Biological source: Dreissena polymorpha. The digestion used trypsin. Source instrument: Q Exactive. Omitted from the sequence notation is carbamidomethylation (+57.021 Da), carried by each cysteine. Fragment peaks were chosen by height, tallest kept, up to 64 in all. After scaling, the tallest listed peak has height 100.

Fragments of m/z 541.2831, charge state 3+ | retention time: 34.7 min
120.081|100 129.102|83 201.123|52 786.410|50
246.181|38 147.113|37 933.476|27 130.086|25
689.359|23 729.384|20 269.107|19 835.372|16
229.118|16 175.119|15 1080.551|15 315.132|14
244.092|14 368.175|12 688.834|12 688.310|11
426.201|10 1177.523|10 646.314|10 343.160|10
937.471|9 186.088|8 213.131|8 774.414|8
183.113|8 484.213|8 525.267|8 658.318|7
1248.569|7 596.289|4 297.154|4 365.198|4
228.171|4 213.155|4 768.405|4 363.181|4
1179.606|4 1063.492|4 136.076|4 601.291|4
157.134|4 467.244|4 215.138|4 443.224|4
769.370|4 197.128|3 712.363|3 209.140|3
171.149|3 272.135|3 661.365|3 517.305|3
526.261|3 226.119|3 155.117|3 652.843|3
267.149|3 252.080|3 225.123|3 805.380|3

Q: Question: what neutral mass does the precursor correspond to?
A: In daltons, 1620.827, from (m/z − 1.00728) × 3.

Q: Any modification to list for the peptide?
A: No, none.

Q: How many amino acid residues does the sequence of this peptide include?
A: Length: 14 residues.

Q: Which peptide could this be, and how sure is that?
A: KANEVFFGPDRDVK
Confidence: high, 99%
Next best: none

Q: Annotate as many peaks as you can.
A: 120.081 immonium F, 129.102 y1-H2O, 201.123 internal-EV-CO, 786.410 y7, 246.181 y2, 147.113 y1, 933.476 y8, 130.086 y1-NH3, 689.359 b6, 729.384 y6, 229.118 internal-EV, 1080.551 y9, 315.132 internal-ANE, 244.092 internal-NE, 688.834 b12++, 426.201 b4-NH3, 646.314 y11-NH3++, 343.160 internal-NEV, 186.088 internal-AN, 183.113 b2-NH3, 484.213 internal-PDRD, 525.267 b5-NH3, 297.154 b3-NH3, 365.198 y6++, 228.171 y2-H2O, 768.405 y7-H2O, 1179.606 y10, 467.244 y8++, 443.224 b4, 712.363 y6-NH3, 272.135 internal-DR, 661.365 a6, 517.305 y4

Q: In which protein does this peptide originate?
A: Uncharacterized protein (DPMN_044579, A0A9D4HYY8), residues 67 to 80.

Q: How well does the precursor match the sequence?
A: Theoretical m/z = 541.2826, thus error = +0.9 ppm.

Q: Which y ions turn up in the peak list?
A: y1, y2, y4, y6, y7, y8, y9 and y10.